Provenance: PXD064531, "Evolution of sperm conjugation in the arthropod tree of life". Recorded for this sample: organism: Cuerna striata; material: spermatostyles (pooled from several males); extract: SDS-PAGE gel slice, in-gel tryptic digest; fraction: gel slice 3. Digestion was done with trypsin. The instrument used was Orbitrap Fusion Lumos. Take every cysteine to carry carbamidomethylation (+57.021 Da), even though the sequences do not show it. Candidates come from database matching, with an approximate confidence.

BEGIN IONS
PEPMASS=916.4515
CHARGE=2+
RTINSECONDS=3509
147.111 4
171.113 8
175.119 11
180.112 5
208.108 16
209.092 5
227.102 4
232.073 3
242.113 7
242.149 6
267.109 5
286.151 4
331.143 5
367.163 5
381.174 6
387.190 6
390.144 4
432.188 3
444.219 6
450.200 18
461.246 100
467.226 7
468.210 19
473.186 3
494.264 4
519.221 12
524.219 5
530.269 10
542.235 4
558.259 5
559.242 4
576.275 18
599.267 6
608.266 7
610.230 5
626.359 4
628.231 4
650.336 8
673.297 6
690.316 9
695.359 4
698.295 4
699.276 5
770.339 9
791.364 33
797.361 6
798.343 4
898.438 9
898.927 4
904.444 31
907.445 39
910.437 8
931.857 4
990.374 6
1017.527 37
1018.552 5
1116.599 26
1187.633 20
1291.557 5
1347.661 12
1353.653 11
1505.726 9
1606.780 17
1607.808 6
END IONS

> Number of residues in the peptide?
17 residues long.

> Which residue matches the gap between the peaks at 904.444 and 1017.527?
gap=113.083; residue=leucine or isoleucine (L/I); residue mass=113.084

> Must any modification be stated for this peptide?
Yes, the peptide is modified: deamidation on N13.

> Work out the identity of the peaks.
175.12: y_1 +R
461.25: y_4 +GTQ
576.28: y_5 +N(+0.98)
690.32: y_6 +N
791.36: y_7 +T
904.44: y_8 +I
1017.53: y_9 +L
1116.60: y_10 +V
1187.63: y_11 +A
1347.66: y_12 +C
1505.73: y_14 +GT
1606.78: y_15 +T
286.15: y_2-17
444.22: y_4-17
558.26: y_5-18
559.24: y_5-17
673.30: y_6-17
208.11: b_2-18
209.09: b_2-17
367.16: b_4-17
467.23: b_5-18
468.21: b_5-17
628.23: b_6-17
698.30: b_7-18
699.28: b_7-17
797.36: b_8-18
798.34: b_8-17
910.44: b_9-18
1353.65: b_13-18
907.45: precursor-18^2
171.11: internal AV
232.07: internal CA
331.14: internal CAV
390.14: internal GTCA
432.19: internal TCAV

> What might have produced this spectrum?
QPTGTCAVLITNN(+0.98)GTQR
Certainty: 99%

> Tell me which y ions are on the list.
y1, y4, y5, y6, y7, y8, y9, y10, y11, y12, y14 and y15.